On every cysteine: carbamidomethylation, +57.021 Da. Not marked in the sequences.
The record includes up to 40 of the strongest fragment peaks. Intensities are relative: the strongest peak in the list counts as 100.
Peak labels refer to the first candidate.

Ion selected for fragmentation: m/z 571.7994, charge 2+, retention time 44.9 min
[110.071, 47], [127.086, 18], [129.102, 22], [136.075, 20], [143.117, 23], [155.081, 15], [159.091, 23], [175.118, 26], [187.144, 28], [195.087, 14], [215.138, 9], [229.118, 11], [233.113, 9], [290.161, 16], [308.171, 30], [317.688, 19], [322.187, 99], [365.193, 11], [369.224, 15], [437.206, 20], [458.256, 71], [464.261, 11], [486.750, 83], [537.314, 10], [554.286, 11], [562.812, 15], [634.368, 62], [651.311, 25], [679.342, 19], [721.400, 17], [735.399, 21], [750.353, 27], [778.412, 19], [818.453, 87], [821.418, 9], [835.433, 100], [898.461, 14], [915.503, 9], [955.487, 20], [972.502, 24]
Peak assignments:
imm H: 110.071
a2: 143.117
y1: 175.118
internal HG: 195.087
b3-H2O: 290.161
b3: 308.171
y2: 322.187
b4: 365.193
b5: 464.261
y8^2+: 486.750
y5: 679.342
y6: 778.412
b8: 821.418
y7: 835.433
y8: 972.502
Plausible peptides:
1. AVHGVLEDFR - 99%
PTMs: none | Error: -3.3 ppm | Matched intensity: 47% | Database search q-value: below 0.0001 | Protein: Interphotoreceptor matrix proteoglycan 1 (IMPG1, Q17R60) | Position in protein: 652-661 | Neutral mass: 1141.584 Da

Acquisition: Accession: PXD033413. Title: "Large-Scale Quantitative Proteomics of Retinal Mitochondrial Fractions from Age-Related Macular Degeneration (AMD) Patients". Biological source: Homo sapiens. Sample conditions: material: retinal pigment epithelium, organelle-enriched fraction; clinical group: early AMD (Minnesota Grading System stage 2). The peptides result from digestion with trypsin. Run on Orbitrap Fusion Lumos.